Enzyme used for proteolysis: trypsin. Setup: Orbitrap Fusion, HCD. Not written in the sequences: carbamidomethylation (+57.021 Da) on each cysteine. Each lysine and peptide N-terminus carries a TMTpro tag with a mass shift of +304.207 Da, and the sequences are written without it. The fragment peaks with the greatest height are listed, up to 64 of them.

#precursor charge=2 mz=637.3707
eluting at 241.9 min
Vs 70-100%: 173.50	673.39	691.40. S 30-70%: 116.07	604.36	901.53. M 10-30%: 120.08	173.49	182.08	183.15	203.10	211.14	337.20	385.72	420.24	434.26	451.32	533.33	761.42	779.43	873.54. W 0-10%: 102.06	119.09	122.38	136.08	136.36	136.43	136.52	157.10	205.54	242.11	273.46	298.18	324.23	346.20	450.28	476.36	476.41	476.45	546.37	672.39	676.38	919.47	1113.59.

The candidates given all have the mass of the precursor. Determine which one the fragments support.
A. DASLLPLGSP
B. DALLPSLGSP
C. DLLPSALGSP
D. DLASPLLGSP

Best fit: D
The number of matched b and y ions is 5 for A, 5 for B, 5 for C and 7 for D.

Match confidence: 99%
Fragment annotation: y1 = 116.07; PL-CO internal = 183.15; y2 = 203.10; PL internal = 211.14; y3-H2O = 242.11; SPL internal = 298.18; PLL internal = 324.23; b1 = 420.24; b2 = 533.33; b3 = 604.36; b4-H2O = 673.39; b4 = 691.40; a6 = 873.54; b6 = 901.53